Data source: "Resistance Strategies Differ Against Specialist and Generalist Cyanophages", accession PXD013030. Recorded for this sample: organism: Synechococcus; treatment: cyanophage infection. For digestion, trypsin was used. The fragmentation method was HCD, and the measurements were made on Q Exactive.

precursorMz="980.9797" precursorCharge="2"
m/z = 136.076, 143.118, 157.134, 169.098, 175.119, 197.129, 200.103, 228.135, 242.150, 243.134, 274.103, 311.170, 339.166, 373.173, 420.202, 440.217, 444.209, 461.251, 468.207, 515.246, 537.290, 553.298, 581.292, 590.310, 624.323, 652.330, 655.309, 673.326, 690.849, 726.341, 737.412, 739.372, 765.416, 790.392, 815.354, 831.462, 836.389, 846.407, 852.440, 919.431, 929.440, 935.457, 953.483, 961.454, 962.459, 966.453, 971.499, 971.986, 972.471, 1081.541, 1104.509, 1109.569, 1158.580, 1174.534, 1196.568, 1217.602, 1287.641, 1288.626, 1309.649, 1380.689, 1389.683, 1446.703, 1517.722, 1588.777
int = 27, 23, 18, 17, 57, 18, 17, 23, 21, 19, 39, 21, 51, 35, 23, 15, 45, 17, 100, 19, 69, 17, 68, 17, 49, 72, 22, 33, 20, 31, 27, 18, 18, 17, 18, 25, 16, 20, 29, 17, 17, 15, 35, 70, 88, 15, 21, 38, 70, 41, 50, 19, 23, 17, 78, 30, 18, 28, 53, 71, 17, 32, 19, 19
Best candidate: [+57.0215]-SEVAAGTALGQEAEAVMNR
Conf.: very low
Peaks accounted for:
- precursor-NH3^2, 972.471
- y1, 175.119
- y10, 1104.509
- b4, 444.209
- b2, 274.103
- b3, 373.173
- y14, 1446.703
- b8-H2O, 726.341
- y11, 1217.602
- y12, 1288.626
- y3, 420.202
- b7-H2O, 655.309
- internal VAA, 242.150
- b5, 515.246
- y15, 1517.722
- y16, 1588.777
- internal AAG, 200.103
- y7, 790.392
- y5, 590.310
- y8, 919.431
- y13, 1389.683